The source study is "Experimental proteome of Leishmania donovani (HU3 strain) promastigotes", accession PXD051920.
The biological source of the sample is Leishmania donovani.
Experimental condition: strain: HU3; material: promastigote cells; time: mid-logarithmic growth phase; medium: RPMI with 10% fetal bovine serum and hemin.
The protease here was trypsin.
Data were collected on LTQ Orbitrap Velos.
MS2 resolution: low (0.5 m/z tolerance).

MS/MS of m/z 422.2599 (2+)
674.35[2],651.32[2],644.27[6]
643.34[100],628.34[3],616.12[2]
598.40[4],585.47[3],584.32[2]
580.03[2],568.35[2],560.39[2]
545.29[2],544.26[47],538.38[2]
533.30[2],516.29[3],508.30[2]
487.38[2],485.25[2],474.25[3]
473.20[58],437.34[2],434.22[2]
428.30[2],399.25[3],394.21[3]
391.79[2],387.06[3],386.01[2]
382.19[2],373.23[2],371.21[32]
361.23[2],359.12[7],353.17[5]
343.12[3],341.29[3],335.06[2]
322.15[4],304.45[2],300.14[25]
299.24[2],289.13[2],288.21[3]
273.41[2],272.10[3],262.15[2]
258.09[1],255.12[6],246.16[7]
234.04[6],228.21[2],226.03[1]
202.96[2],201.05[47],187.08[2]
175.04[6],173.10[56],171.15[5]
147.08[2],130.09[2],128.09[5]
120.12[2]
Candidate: SIVAGGLAR
Estimated confidence: 99%
PTMs: none
Elemental formula: C36H66N12O11
Monoisotopic mass: 842.4974 Da
Precursor mass error: +9.3 ppm
Share of listed intensity explained: 80%
Bonds covered: 7 of 8
Neutral mass: 842.505 Da
Peak assignments:
674.35[2] unknown,651.32[2] unknown,644.27[6] y7 isotope
643.34[100] y7,628.34[3] unknown,616.12[2] unknown
598.40[4] b7,585.47[3] unknown,584.32[2] unknown
580.03[2] unknown,568.35[2] unknown,560.39[2] unknown
545.29[2] y6 isotope,544.26[47] y6,538.38[2] unknown
533.30[2] unknown,516.29[3] unknown,508.30[2] unknown
487.38[2] unknown,485.25[2] unknown,474.25[3] y5 isotope
473.20[58] y5,437.34[2] unknown,434.22[2] unknown
428.30[2] b5,399.25[3] y4-NH3,394.21[3] unknown
391.79[2] unknown,387.06[3] unknown,386.01[2] unknown
382.19[2] unknown,373.23[2] unknown,371.21[32] b4
361.23[2] unknown,359.12[7] y3,353.17[5] b4-H2O
343.12[3] unknown,341.29[3] unknown,335.06[2] unknown
322.15[4] y7^2+,304.45[2] unknown,300.14[25] b3
299.24[2] unknown,289.13[2] unknown,288.21[3] unknown
273.41[2] unknown,272.10[3] a3,262.15[2] unknown
258.09[1] unknown,255.12[6] unknown,246.16[7] y2
234.04[6] unknown,228.21[2] unknown,226.03[1] unknown
202.96[2] unknown,201.05[47] b2,187.08[2] unknown
175.04[6] y1,173.10[56] a2,171.15[5] unknown
147.08[2] unknown,130.09[2] unknown,128.09[5] unknown
120.12[2] unknown